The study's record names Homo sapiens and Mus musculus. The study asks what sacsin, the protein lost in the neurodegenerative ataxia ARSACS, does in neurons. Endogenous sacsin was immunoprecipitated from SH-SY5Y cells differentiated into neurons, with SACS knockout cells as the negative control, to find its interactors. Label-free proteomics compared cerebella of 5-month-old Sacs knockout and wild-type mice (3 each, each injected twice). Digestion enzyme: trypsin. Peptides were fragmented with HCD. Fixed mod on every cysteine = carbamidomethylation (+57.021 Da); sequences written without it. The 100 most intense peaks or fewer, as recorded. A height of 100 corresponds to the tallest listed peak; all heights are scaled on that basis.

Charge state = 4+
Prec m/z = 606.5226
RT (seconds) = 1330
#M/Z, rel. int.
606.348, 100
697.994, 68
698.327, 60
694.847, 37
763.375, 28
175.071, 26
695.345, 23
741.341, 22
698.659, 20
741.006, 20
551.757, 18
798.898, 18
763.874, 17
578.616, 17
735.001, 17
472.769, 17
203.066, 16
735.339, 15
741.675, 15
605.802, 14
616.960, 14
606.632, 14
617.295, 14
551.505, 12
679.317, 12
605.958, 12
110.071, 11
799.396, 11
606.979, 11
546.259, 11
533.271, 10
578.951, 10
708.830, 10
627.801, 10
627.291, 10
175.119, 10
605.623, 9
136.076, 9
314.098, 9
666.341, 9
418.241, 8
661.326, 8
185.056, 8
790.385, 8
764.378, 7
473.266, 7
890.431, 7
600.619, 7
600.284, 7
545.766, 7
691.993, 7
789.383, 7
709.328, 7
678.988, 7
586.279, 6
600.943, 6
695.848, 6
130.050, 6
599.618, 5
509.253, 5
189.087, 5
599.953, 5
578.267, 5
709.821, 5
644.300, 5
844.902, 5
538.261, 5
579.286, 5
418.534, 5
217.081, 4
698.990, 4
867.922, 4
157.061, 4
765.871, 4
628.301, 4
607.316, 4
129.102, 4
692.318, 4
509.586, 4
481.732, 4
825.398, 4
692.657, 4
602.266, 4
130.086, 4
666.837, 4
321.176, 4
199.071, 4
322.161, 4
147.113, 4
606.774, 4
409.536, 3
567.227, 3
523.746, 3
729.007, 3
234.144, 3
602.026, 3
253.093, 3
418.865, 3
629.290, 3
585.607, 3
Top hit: DSEGWDHAHGGGTGDTSRSPAGLR (0.99)
Chemical formula: C98H147N35O38
Explained intensity: 55%
Cleavages seen: 11 of 23
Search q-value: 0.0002
Organism: Mus musculus
Measured neutral mass: 2422.061 Da
Residues the ladder does not order: D1-S2, G11-D15, T16-L23
Assigned peaks: 175.119 y1, 472.769 y9++, 666.341 y14++, 694.847 y15++, 763.375 y16++, 509.253 y16+++, 798.898 y17++, 578.616 y18+++, 616.960 y19+++, 678.988 y20+++, 697.994 y21+++, 523.746 y21++++, 741.006 y22+++, 203.066 b2, 790.385 y17-NH3++, 185.056 b2-H2O, 314.098 b3-H2O, 175.071 a2, 602.026 precursor-H2O++++, 602.266 precursor-NH3++++, 189.087 int(TS), 199.071 int(SE-H2O), 217.081 int(SE), 253.093 int(DH), 110.071 imm(H), 473.266 y9++ iso1, 509.586 y16+++ iso1, 578.951 y18+++ iso1, 579.286 y18+++ iso2, 617.295 y19+++ iso1, 666.837 y14++ iso1, 679.317 y20+++ iso1, 695.345 y15++ iso1, 695.848 y15++ iso2, 698.327 y21+++ iso1, 698.659 y21+++ iso2, 698.990 y21+++ iso3, 741.341 y22+++ iso1, 741.675 y22+++ iso2, 763.874 y16++ iso1, 764.378 y16++ iso2, 799.396 y17++ iso1